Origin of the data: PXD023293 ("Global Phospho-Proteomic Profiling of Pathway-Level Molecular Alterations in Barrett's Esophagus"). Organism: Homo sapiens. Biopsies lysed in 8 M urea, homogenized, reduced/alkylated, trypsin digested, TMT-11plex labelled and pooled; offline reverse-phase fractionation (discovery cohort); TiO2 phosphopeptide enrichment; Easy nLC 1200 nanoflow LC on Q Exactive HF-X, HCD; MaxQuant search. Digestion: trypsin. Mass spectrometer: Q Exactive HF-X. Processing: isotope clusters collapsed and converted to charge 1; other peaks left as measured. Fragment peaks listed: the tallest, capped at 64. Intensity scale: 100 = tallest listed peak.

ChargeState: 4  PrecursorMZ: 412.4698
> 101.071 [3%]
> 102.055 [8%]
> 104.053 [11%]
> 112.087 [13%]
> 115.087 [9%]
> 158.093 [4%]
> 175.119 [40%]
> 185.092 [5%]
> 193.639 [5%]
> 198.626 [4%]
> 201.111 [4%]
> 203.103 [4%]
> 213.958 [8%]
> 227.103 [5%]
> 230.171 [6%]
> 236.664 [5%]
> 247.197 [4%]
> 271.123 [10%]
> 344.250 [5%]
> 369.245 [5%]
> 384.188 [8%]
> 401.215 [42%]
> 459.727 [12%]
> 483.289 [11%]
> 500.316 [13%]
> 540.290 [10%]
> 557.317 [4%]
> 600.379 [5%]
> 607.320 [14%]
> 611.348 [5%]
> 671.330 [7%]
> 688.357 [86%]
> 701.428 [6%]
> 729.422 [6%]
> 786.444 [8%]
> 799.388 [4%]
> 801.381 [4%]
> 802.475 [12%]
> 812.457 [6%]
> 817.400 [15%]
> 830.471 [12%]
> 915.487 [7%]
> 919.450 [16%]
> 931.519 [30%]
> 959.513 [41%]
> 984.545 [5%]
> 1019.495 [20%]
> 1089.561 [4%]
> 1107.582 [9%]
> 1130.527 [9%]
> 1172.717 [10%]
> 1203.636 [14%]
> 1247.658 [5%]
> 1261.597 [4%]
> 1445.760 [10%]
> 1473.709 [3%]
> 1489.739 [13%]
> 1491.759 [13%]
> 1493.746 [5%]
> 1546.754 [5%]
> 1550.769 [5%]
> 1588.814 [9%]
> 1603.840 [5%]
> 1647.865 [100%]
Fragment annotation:
y1 +R 175.119
y3 +PE 401.215
y3(2+) 201.111
y4 +R 557.317
y5 +M 688.357
y6 +E 817.400
y7(2+) +T 459.727
y8 +T 1019.495
y10 +NQ 1261.597
b1(2+) +[TMT6plex]-R 193.639
b2 +N 500.316
b4 +QT 729.422
b5 +T 830.471
b6 +E 959.513
y1-17 158.093
y3-17 384.188
y4-17 540.290
y5-17 671.330
y6-18 799.388
y9-17 1130.527
b2-17 483.289
b3-17 611.348
b5-18 812.457
a3 600.379
a4 701.428
a5 802.475
a6 931.519
internal TT-18 185.092
internal TT 203.103
internal PE 227.103
immonium Q 101.071
immonium E 102.055
immonium M 104.053
immonium R-17 112.087
cleaved tag 230.171
Hits: {"[TMT6plex]-RNQTTEMRPER": "confident, 99%"}
Modified residues: a TMT 6/10/11-plex tag on the N-terminus
Formula: C63[13C]4H116N23[15N]O22S
Precursor error: -1.2 ppm
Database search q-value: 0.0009
Residues the ladder does not order: P9-E10